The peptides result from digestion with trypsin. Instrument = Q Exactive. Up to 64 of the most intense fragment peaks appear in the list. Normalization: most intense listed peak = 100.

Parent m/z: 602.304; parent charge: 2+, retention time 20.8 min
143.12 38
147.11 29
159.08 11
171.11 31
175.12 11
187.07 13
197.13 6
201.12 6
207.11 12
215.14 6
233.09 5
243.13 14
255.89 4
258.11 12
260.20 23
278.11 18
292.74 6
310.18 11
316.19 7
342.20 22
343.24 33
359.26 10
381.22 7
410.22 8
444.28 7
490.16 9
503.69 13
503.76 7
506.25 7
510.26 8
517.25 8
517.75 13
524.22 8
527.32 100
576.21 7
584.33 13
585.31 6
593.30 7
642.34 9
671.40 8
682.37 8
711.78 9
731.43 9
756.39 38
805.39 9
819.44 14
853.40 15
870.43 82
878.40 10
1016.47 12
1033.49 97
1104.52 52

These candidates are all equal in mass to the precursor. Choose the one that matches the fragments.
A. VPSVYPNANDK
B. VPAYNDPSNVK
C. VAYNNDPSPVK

Option C. b and y ions that find a matching peak: 3 for A, 3 for B and 10 for C.

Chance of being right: 0.99
Interpreted peaks:
mz,ion
143.12,a2
147.11,y1
171.11,b2
197.13,int. PV
278.11,int. YN
343.24,y3
381.22,int. PSPV
517.25,y9++
527.32,y5
593.30,p-H2O++
642.34,y6
756.39,y7
853.40,y8-NH3
870.43,y8
1016.47,y9-NH3
1033.49,y9
1104.52,y10